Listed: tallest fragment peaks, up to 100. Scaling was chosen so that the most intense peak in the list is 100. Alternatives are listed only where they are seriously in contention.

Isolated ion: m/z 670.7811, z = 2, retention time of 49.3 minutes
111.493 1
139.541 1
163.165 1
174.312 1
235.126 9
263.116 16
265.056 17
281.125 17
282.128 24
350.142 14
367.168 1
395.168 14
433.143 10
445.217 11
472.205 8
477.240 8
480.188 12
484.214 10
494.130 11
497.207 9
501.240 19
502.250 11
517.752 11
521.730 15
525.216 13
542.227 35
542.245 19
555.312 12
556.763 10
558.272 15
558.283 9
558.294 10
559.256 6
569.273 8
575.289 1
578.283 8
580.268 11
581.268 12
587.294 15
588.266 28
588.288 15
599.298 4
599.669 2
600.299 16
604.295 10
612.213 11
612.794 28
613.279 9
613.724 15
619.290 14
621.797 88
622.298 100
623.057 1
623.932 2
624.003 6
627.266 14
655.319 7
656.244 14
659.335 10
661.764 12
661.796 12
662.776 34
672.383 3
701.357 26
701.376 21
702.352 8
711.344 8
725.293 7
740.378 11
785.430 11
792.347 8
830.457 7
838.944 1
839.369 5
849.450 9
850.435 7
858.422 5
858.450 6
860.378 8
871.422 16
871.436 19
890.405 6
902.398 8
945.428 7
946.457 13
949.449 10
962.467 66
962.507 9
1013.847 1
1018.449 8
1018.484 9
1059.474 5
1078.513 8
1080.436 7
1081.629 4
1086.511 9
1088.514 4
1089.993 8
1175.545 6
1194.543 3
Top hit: S(ph)PNNFLSYYR, probability 99%
Molecular formula: C58H82N15O20P
Precursor mass error: -9.1 ppm
Matched intensity: 37%
Bonds covered: 6 of 9
Precursor neutral mass: 1339.548 Da
Residues whose order the peaks leave open: N4-F5, Y8-R10
Matched peaks:
265.056  b2
281.125  b3-H3PO4
395.168  b4-H3PO4
484.214  y3-NH3
501.240  y3
542.227  b5-H3PO4
578.283  y9-H2O++
587.294  y9++
588.266  y4
621.797  prec-H3PO4++
622.298  prec-H3PO4++ 13C
655.319  b6-H3PO4
701.357  y5
945.428  y7-NH3
962.467  y7
1059.474  y8-NH3

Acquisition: organism=Homo sapiens. Digested with trypsin. Instrument used: autoflex.